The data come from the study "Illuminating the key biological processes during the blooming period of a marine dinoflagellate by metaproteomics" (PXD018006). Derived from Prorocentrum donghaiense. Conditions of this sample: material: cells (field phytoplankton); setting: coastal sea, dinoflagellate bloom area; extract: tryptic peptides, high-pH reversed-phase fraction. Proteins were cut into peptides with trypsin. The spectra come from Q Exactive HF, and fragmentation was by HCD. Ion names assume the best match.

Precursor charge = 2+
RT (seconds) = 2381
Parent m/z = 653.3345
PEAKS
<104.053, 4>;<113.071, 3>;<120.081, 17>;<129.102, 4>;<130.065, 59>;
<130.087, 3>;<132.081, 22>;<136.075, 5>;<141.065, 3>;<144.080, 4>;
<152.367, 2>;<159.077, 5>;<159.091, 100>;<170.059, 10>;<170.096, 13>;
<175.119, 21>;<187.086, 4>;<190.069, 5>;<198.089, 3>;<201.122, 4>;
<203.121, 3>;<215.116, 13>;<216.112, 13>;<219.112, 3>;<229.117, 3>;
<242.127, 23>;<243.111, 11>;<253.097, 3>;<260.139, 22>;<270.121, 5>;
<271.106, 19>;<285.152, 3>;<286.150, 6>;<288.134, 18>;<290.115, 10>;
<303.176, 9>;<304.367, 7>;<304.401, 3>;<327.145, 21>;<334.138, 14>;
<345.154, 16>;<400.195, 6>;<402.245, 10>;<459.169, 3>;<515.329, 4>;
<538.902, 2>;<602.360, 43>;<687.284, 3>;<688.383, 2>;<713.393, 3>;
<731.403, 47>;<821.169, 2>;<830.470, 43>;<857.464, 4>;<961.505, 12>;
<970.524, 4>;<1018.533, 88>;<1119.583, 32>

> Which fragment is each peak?
mz,ion
175.119,y1 +R
303.176,y2 +Q
402.245,y3 +V
515.329,y4 +L
602.360,y5 +S
731.403,y6 +E
830.470,y7 +V
961.505,y8 +M
1018.533,y9 +G
1119.583,y10 +T
288.134,b2 +WT
345.154,b3 +G
286.150,y2-NH3
713.393,y6-H2O
270.121,b2-H2O
327.145,b3-H2O
260.139,a2
141.065,int TG-H2O
159.077,int TG
201.122,int SL
229.117,int VE
290.115,int TGM
104.053,immonium M
159.091,immonium W

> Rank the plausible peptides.
WTGMVESLVQR (99%)